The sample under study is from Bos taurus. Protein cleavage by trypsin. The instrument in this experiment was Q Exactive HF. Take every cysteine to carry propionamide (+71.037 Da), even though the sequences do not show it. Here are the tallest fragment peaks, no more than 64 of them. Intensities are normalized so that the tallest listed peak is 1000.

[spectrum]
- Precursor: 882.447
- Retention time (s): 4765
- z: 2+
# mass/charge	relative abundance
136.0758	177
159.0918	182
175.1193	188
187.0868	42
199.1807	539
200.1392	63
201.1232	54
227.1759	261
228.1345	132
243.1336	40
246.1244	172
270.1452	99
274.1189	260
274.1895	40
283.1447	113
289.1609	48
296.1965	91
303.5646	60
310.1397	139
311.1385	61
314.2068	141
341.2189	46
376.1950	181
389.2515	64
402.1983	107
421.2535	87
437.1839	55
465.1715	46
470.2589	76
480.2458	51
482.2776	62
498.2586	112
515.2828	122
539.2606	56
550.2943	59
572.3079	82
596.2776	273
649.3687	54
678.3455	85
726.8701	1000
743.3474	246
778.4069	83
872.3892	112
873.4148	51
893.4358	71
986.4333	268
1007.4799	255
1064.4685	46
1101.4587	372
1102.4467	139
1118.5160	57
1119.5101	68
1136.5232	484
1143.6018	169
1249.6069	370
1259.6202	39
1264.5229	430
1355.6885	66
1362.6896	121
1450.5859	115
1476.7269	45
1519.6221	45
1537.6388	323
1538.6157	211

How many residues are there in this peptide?
Its length is 15 residues.

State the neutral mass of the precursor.
It is 1762.879 Da, since (m/z − 1.00728) × 2 gives that value.

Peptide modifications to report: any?
No, nothing to report.

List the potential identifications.
SSLNLLENDEVEFVR
Chance of being right: 0.99

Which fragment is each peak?
1136.5232 y9, 1249.6069 y10, 1007.4799 y8, 175.1193 y1, 515.2828 b5, 1362.6896 y11, 498.2586 b5-NH3, 402.1983 b4, 270.1452 b3-H2O, 421.2535 y3, 778.4069 y6, 470.2589 internal NLLE, 893.4358 y7, 1119.5101 y9-H2O isotope, 550.2943 y4, 1118.5160 y9-H2O, 649.3687 y5, 341.2189 internal LNL, 1476.7269 y12, 274.1895 y2
Likely also present: LISWYDNEFGYSNR, 2+, precursor 882.40. Ions: 227.1759 b2, 289.1609 y2, 314.2068 b3, 376.1950 y3, 539.2606 y4, 596.2776 y5, 743.3474 y6, 872.3892 y7, 986.4333 y8, 1101.4587 y9, 1264.5229 y10, 1537.6388 y12